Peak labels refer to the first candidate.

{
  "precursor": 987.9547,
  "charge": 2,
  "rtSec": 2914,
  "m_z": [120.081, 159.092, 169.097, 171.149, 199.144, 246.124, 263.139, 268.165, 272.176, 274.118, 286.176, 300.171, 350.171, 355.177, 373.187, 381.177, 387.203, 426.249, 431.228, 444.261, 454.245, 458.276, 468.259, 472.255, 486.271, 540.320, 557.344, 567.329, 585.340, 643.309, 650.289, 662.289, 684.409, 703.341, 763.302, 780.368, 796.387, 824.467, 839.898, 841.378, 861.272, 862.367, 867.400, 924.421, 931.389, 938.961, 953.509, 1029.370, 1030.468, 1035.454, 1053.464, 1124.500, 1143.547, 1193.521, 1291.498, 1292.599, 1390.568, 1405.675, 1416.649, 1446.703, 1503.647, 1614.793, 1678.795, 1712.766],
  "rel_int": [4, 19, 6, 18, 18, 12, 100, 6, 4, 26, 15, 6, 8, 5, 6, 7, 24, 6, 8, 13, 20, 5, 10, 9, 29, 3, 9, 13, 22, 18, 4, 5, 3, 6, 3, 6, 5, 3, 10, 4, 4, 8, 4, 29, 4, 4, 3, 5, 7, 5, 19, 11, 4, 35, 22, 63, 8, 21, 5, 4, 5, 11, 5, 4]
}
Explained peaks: y2 +PF 263.139 | y4 +PA 431.228 | y6 +PD 643.309 | y7 +H 780.368 | y8 +S 867.400 | y9 +G 924.421 | y10 +E 1053.464 | y11 +A 1124.500 | y12 +S(+79.97) 1291.498 | y13 +V 1390.568 | y14 +L 1503.647 | b2 +VV 199.144 | b3 +S 286.176 | b4 +W 472.255 | b5 +L 585.340 | b6 +V 684.409 | b16 1712.766 | y10-H2O 1035.454 | y12-H3PO4 1193.521 | y13-H3PO4 1292.599 | y14-H3PO4 1405.675 | y14-H3PO4^2 703.341 | y15-H3PO4^2 796.387 | y16-H3PO4 1678.795 | y16-H3PO4^2 839.898 | b3-H2O 268.165 | b4-H2O 454.245 | b5-H2O 567.329 | b8-H3PO4 824.467 | b9-H3PO4 953.509 | b14-H3PO4 1446.703 | b16-H3PO4 1614.793 | a2 171.149 | a4 444.261 | a5 557.344 | parent-H3PO4^2 938.961 | internal-PA 169.097 | internal-SW-CO 246.124 | internal-WL-CO 272.176 | internal-SW 274.118 | internal-WL 300.171 | internal-VSW-H2O 355.177 | internal-VSW 373.187 | internal-PDPA 381.177 | internal-SWL 387.203 | internal-VSWL 486.271 | imm F 120.081 | imm W 159.092
First choice: VVSWLVS(+79.97)AEGSHPDPAPF (99%)
Modified residues: phosphorylation on S7
Formula: C88H128N21O29P
Calculated mass: 1973.8924 Da
Mass error: +1.2 ppm
Cleavages seen: 13 of 17
Source protein: Segment polarity protein dishevelled homolog DVL-3 (DVL3, Q92997)
Residues: 74-91
Species: Homo sapiens
Observed mass: 1973.895 Da

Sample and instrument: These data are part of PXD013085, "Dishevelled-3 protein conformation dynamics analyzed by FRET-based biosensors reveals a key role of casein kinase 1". Sample origin: Homo sapiens. Digestion: trypsin. Fragmentation was done with HCD.